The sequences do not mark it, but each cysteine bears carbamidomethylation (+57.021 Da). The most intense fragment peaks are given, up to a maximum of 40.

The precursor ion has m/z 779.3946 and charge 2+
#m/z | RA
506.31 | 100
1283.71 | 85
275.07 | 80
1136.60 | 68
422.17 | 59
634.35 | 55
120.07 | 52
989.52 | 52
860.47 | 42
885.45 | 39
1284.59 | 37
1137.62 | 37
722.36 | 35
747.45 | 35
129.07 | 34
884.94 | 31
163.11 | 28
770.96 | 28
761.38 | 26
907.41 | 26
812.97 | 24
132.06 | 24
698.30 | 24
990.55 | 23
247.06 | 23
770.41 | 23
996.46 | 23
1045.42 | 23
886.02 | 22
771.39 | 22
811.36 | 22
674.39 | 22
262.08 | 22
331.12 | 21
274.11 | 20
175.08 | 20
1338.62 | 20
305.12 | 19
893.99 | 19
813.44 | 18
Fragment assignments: 262.08 (y2) | 506.31 (y4) | 634.35 (y5) | 747.45 (y6) | 860.47 (y7) | 989.52 (y8) | 1136.60 (y9) | 1283.71 (y10) | 722.36 (y11++) | 275.07 (b2) | 422.17 (b3) | 698.30 (b5) | 811.36 (b6) | 129.07 (y1-H2O) | 907.41 (b7-NH3) | 247.06 (a2) | 770.41 (p-H2O++) | 120.07 (Imm-F) | 990.55 (y8 iso1) | 1137.62 (y9 iso1) | 1284.59 (y10 iso1)
Call: NCFFEIIKPFDK
Confidence: almost certain
Lower-ranked matches: -
Modifications: only the fixed ones
Formula: C74H108N16O19S
Calculated mass: 1556.7697 Da
Matched intensity: 68%
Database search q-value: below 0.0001
Species: Homo sapiens
Stretches of unproven order: P9-F10, D11-K12

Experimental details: The sample is from Homo sapiens. Enzyme used for proteolysis: trypsin. The mass spectrometer used was Orbitrap Fusion Lumos, with HCD as the fragmentation method. Fragment m/z values are accurate only to about 0.5.